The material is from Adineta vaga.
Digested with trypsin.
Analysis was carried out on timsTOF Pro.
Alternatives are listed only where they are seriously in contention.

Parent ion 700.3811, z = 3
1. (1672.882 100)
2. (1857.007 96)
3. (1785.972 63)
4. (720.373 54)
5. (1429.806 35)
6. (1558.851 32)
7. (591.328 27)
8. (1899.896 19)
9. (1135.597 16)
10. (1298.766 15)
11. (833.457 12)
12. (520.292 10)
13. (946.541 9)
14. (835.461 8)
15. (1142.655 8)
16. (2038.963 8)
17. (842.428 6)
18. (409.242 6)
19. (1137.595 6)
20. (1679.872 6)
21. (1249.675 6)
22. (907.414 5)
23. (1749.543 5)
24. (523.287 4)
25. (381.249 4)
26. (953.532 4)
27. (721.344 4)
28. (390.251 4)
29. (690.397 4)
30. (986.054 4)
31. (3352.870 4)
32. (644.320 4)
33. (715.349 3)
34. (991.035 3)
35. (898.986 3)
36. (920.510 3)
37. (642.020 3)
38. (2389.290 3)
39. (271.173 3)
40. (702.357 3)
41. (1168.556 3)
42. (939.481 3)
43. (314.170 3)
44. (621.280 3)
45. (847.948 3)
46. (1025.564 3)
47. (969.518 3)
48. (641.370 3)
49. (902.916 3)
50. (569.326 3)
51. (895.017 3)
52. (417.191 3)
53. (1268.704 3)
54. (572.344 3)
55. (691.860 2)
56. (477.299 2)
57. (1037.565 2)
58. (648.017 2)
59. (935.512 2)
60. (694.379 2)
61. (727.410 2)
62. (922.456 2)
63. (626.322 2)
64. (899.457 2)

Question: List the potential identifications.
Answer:
1. ELALNEMRPVLIEAMTLR - secure

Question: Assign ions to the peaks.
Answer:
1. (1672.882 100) [y(14)]
2. (1857.007 96) [y(16)]
3. (1785.972 63) [y(15)]
4. (720.373 54) [y(6)]
5. (1429.806 35) [y(12)]
6. (1558.851 32) [y(13)]
7. (591.328 27) [y(5)]
8. (1899.896 19) [unknown]
9. (1135.597 16) [b(10)-H2O]
10. (1298.766 15) [y(11)]
11. (833.457 12) [y(7)]
12. (520.292 10) [y(4)]
13. (946.541 9) [y(8)]
14. (835.461 8) [unknown]
15. (1142.655 8) [y(10)]
16. (2038.963 8) [unknown]
17. (842.428 6) [unknown]
18. (409.242 6) [b(4)-H2O]
19. (1137.595 6) [unknown]
20. (1679.872 6) [unknown]
21. (1249.675 6) [b(11)-NH3]
22. (907.414 5) [unknown]
23. (1749.543 5) [unknown]
24. (523.287 4) [b(5)-H2O]
25. (381.249 4) [unknown]
26. (953.532 4) [unknown]
27. (721.344 4) [unknown]
28. (390.251 4) [unknown]
29. (690.397 4) [b(12) 2+]
30. (986.054 4) [unknown]
31. (3352.870 4) [unknown]
32. (644.320 4) [unknown]
33. (715.349 3) [unknown]
34. (991.035 3) [unknown]
35. (898.986 3) [unknown]
36. (920.510 3) [unknown]
37. (642.020 3) [unknown]
38. (2389.290 3) [unknown]
39. (271.173 3) [y(2)-NH3]
40. (702.357 3) [y(6)-H2O]
41. (1168.556 3) [unknown]
42. (939.481 3) [b(8)-H2O]
43. (314.170 3) [b(3)]
44. (621.280 3) [unknown]
45. (847.948 3) [unknown]
46. (1025.564 3) [unknown]
47. (969.518 3) [unknown]
48. (641.370 3) [y(11)-NH3 2+]
49. (902.916 3) [unknown]
50. (569.326 3) [unknown]
51. (895.017 3) [unknown]
52. (417.191 3) [internal EMR]
53. (1268.704 3) [unknown]
54. (572.344 3) [unknown]
55. (691.860 2) [unknown]
56. (477.299 2) [unknown]
57. (1037.565 2) [unknown]
58. (648.017 2) [unknown]
59. (935.512 2) [unknown]
60. (694.379 2) [prec-H2O 3+]
61. (727.410 2) [unknown]
62. (922.456 2) [unknown]
63. (626.322 2) [unknown]
64. (899.457 2) [unknown]

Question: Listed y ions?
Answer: y4, y5, y6, y7, y8, y10, y11, y12, y13, y14, y15 and y16.